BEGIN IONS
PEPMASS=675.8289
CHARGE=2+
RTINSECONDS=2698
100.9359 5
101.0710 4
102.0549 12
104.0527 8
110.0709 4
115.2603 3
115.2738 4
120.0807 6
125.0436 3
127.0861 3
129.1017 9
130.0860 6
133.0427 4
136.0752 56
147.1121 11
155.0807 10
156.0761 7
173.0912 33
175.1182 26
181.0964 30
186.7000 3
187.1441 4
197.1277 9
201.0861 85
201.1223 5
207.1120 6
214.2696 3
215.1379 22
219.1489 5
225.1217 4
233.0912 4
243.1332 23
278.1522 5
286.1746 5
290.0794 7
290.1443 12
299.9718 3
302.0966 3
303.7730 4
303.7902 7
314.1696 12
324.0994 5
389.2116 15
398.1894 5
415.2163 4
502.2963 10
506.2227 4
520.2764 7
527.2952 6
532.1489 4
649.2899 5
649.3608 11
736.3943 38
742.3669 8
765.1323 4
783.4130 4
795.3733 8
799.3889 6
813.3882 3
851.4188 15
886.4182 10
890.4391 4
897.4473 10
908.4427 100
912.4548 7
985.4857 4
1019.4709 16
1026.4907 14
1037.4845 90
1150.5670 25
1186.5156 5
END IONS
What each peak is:
ion	m/z
y1	175.1182
y2	290.1443
y3	389.2116
y4	502.2963
y5	649.3608
y6	736.3943
y7	851.4188
y8	908.4427
y9	1037.4845
y10	1150.5670
b2	201.0861
b3	314.1696
y8-H2O	890.4391
y9-H2O	1019.4709
a2	173.0912
a3	286.1746
internal EI-CO	215.1379
internal EI-H2O	225.1217
internal EI	243.1332
internal EGD	302.0966
imm E	102.0549
imm F	120.0807
Possible identities:
#1 AEIEGDSFIVDR (99%)
Bond coverage: 10 of 11
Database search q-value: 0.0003
Order not shown by the fragments: A1-E2

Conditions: The material is from Actinia fragacea. Conditions of this sample: extract: SDT buffer protein extract, trypsin digest. The enzyme used for digestion was trypsin. Tandem mass spectra were obtained on Q Exactive HF by means of HCD fragmentation.